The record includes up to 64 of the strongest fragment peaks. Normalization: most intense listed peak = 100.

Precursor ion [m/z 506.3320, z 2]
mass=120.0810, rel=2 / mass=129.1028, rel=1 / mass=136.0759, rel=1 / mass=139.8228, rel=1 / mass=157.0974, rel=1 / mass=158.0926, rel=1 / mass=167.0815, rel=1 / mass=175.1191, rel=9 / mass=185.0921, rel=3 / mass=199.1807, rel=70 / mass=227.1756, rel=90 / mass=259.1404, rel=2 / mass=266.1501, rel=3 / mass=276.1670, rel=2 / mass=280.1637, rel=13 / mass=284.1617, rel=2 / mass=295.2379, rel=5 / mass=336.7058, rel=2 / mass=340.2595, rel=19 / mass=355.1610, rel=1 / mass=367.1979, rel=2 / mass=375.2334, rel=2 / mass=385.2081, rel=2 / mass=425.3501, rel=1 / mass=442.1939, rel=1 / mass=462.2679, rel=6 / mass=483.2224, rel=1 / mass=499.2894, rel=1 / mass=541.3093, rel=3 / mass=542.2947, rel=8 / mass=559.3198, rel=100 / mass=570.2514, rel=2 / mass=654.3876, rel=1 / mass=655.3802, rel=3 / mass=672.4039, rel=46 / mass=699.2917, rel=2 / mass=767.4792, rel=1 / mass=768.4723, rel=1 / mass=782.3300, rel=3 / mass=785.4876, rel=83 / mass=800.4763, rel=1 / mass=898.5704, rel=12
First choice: ILILPSVTR (confident)
Modified residues: none
Formula: C47H86N12O12
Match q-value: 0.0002
Neutral mass: 1010.649 Da
Peak identities:
175.1191 y1
276.1670 y2
375.2334 y3
462.2679 y4
559.3198 y5
280.1637 y5^2
672.4039 y6
336.7058 y6^2
785.4876 y7
898.5704 y8
227.1756 b2
340.2595 b3
158.0926 y1-NH3
259.1404 y2-NH3
541.3093 y5-H2O
542.2947 y5-NH3
654.3876 y6-H2O
655.3802 y6-NH3
767.4792 y7-H2O
199.1807 a2
157.0974 internal-PS-CO
167.0815 internal-PS-H2O
185.0921 internal-PS
266.1501 internal-PSV-H2O
284.1617 internal-PSV
385.2081 internal-PSVT

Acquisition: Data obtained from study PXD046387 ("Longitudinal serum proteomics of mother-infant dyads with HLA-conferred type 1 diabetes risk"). Species: Homo sapiens. Experimental condition: material: serum; clinical group: HLA-conferred type 1 diabetes risk; time: time of delivery. Digestion enzyme: trypsin. Precursors were fragmented using HCD; instrument: Q Exactive HF.